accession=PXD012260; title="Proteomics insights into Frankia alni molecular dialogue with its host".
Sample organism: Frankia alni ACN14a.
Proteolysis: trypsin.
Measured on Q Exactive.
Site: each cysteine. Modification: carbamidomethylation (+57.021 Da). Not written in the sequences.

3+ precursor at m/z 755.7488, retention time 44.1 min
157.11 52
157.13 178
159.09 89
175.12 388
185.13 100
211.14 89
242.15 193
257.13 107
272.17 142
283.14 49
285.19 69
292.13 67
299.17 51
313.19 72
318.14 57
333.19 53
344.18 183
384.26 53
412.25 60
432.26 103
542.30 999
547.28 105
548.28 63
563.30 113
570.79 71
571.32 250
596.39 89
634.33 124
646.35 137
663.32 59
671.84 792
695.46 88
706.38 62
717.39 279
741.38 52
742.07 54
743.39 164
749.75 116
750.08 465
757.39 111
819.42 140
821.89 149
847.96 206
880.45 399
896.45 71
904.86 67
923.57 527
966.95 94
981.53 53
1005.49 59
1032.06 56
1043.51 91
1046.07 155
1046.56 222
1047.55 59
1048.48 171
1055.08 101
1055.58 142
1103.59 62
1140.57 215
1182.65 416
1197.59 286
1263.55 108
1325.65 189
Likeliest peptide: RGAIVVVLDSGDGLRGEPLGER - fairly high, 90%
Modifications: none; Molecular formula: C96H165N31O32; Monoisotopic mass: 2264.2237 Da; From protein: Oxidoreductase (FRAAL5341, Q0REX8); Measured neutral mass: 2264.225 Da
Ion assignments: 175.12 y(1)+ +R | 571.32 y(5)+ | 757.39 y(7)+ +GE | 542.30 y(10)++ +GLR | 671.84 y(13)++ +SGD | 1055.08 y(21)++ | 596.39 b(6)+ | 695.46 b(7)+ +V | 923.57 b(9)+ +LD | 1182.65 b(12)+ +SGD | 847.96 b(17)++ | 1046.07 b(21)++ | 157.11 y(1)-H2O+ | 896.45 y(8)-NH3+ | 1325.65 y(13)-NH3+ | 663.32 y(13)-NH3++ | 1046.56 y(21)-NH3++ | 749.75 p-H2O+++ | 750.08 p-NH3+++ | 211.14 internal-PL | 1055.58 y(21)++ iso1
Probable co-eluting peptide: AIGAGPYYAVDVSAR (2+, m/z 755.39): 185.13 b(2)+ | 242.15 b(3)+ | 313.19 b(4)+ | 333.19 y(3)+ | 432.26 y(4)+ | 547.28 y(5)+ | 646.35 y(6)+ | 717.39 y(7)+ | 880.45 y(8)+ | 1140.57 y(10)+ | 1197.59 y(11)+